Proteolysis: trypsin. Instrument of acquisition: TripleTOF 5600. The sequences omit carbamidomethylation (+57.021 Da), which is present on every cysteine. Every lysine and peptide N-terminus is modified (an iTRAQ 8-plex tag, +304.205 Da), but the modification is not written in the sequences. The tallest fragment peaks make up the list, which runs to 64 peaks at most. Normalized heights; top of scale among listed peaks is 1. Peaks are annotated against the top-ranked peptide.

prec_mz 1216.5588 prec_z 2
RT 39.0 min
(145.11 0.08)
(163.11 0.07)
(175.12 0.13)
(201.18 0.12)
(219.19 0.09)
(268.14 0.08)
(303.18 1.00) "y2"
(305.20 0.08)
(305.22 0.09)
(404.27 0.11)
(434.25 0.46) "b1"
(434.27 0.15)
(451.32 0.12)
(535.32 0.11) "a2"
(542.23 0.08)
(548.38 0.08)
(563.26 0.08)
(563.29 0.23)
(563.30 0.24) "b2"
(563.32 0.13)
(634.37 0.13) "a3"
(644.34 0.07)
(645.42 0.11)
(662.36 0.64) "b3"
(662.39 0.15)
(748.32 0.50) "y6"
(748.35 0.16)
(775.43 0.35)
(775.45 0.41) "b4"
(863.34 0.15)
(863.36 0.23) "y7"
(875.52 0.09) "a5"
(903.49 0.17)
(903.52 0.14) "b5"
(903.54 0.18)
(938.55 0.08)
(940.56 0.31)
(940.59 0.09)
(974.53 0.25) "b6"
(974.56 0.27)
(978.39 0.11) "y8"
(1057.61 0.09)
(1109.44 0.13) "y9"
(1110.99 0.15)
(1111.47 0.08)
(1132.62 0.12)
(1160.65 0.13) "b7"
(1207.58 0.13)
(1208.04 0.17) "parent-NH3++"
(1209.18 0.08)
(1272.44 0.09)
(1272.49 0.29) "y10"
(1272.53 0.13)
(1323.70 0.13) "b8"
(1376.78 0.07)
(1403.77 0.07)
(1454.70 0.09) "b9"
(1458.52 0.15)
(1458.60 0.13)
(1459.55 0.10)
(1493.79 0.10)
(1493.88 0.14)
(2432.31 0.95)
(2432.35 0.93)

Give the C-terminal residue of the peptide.
Arginine [R].

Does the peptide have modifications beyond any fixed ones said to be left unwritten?
Modifications to report: none.

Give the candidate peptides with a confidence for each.
1) EEVIQAWYMDDSNEDQR (confidence 99%)